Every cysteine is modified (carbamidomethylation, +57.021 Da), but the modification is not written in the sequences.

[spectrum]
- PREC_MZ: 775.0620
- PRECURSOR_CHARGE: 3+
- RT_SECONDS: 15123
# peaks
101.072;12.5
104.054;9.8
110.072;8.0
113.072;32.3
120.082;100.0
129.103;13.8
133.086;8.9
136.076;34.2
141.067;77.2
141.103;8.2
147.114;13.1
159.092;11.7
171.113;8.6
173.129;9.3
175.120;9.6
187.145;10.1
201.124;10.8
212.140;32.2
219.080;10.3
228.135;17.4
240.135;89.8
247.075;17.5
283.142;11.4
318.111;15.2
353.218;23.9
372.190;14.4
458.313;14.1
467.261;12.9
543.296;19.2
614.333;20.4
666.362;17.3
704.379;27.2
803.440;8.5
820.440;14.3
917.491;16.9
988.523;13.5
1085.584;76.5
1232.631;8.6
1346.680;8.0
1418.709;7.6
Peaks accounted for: 175.120 -> y1 +R, 458.313 -> y4 +VIA, 704.379 -> y6 +MD, 803.440 -> y7 +V, 917.491 -> y8 +N, 988.523 -> y9 +A, 1085.584 -> y10 +P, 543.296 -> y10^2+, 1232.631 -> y11 +F, 1346.680 -> y12 +N, 141.067 -> b1 +[Carbamyl]-P, 240.135 -> b2 +V, 353.218 -> b3 +L, 467.261 -> b4 +N, 614.333 -> b5 +F, 113.072 -> a1, 212.140 -> a2, 219.080 -> internal MD-CO, 228.135 -> internal LN, 247.075 -> internal MD, 283.142 -> internal PAN, 104.054 -> imm M, 120.082 -> imm F, 136.076 -> imm Y
Putative peptide: [Carbamyl]-PVLNFYEANFPANVMDVIAR [high, 99%]
Elemental formula: C106H159N27O30S
Theoretical neutral mass: 2322.1467 Da
Order not fixed by the main ion series: Y6-A8, M15-D16, V17-A19

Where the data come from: In terms of species, the sample is from Homo sapiens. Experimental condition: material: cell line; strain: IGROV1. The protease used was trypsin. MS2 fragmentation method: HCD.